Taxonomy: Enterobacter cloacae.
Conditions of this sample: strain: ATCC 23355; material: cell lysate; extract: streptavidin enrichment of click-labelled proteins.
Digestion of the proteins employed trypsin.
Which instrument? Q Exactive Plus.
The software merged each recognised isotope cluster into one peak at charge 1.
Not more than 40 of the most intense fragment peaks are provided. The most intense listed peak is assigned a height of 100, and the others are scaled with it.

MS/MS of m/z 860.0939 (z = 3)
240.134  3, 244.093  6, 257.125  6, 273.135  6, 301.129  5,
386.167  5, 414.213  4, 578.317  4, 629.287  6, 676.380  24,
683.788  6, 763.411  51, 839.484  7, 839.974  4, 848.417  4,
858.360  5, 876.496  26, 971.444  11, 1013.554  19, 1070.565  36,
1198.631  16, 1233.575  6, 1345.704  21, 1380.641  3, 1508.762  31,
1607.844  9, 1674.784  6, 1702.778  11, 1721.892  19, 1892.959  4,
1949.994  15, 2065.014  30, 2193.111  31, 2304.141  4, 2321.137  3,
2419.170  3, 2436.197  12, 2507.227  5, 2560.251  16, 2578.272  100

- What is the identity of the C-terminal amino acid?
  Arginine (R).

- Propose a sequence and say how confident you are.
  1. AANEKDGGDLVYFQGHISPGIYAR - 0.99

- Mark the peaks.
  y6+: 676.380
y7+: 763.411
y8+: 876.496
y9+: 1013.554
y10+: 1070.565
y11+: 1198.631
y12+: 1345.704
y13+: 1508.762
y14+: 1607.844
y17+: 1892.959
y18+: 1949.994
y19+: 2065.014
y20+: 2193.111
y22+: 2436.197
y23+: 2507.227
b3+: 257.125
b4+: 386.167
b6+: 629.287
b9+: 858.360
b10+: 971.444
b12+: 1233.575
b13+: 1380.641
b16+: 1702.778
y21-H2O+: 2304.141
y22-NH3+: 2419.170
a16+: 1674.784
precursor+: 2578.272
internal NE: 244.093

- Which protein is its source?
  Pyruvate dehydrogenase E1 component (aceE, A0A330GE00), residues 128 to 151; the same sequence is also encoded elsewhere (other genes: 1).

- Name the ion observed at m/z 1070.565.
  m/z 1070.565 is y10+: the last 10 residues (GHISPGIYAR), charge 1+.

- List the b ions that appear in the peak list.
  b3, b4, b6, b9, b10, b12, b13 and b16.

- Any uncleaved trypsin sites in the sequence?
  Yes: after K5 (1 in all).